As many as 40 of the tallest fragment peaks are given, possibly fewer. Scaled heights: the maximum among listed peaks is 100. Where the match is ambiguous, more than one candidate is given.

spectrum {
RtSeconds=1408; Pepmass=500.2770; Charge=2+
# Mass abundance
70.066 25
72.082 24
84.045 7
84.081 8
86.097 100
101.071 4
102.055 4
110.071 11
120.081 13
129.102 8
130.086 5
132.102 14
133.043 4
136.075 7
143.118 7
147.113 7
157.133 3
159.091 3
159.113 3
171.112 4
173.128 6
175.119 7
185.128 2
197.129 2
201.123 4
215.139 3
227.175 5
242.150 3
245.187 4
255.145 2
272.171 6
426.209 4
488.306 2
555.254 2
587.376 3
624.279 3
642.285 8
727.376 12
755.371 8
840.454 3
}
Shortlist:
#1 RGPDESLLI (99%)
Molecular formula: C43H74N12O15 | Calculated mass: 998.5397 Da | Precursor mass error: -0.2 ppm | Matched intensity: 59% | Bonds covered: 5 of 8 | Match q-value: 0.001 | Protein match: CMRF35-like molecule 9 (CD300LG, Q6UXG3) | Residues: 112-120 | Taxon: Homo sapiens | Residues the ladder does not order: R1-D4
Matched peaks:
y1 +I: 132.102
y2 +L: 245.187
b4: 426.209
b5 +E: 555.254
b6 +S: 642.285
b7 +L: 755.371
y2-H2O: 227.175
b6-H2O: 624.279
a7: 727.376
internal SL-CO: 173.128
internal SL: 201.123
imm. P: 70.066
imm. E-H2O: 84.045
imm. L/I: 86.097
imm. E: 102.055

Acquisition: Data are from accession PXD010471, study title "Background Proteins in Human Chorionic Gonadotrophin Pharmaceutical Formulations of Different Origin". The sample originates from Homo sapiens. Protease: trypsin. Instrument used: Q Exactive. Fragmentation used: HCD.